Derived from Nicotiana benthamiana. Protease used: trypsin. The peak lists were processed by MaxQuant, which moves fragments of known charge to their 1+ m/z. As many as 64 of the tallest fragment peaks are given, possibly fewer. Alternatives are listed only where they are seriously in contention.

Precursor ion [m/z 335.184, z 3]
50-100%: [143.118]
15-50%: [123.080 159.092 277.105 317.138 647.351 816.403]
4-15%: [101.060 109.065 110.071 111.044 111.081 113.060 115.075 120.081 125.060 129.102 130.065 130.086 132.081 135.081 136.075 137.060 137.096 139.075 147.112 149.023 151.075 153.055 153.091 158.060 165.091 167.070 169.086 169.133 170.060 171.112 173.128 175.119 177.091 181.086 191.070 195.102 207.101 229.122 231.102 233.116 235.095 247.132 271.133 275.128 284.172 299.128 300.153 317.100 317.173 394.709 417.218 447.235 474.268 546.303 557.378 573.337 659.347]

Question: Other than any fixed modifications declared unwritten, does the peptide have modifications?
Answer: None to report.

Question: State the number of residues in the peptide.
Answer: The peptide has 8 residues.

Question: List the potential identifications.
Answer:
1. GIWTVYHK, almost certain, 99%

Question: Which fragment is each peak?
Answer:
mz,ion
110.071,imm. H
129.102,y1-H2O
130.086,y1-NH3
136.075,imm. Y
143.118,a2
147.112,y1
159.092,imm. W
171.112,b2
284.172,y2
417.218,y6²⁺
447.235,y3
546.303,y4
647.351,y5
816.403,y6-NH3

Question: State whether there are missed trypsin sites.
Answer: Missed sites: 0.

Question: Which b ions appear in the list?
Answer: b2.

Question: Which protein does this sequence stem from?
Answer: Cleavage and polyadenylation specificity factor subunit 1 isoform X1 (LOC104244385, A0A1U7Y4P0, Nicotiana sylvestris), residues 228 to 235; it is shared, with other genes numbering 2.

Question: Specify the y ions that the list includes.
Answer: y1, y2, y3, y4, y5 and y6.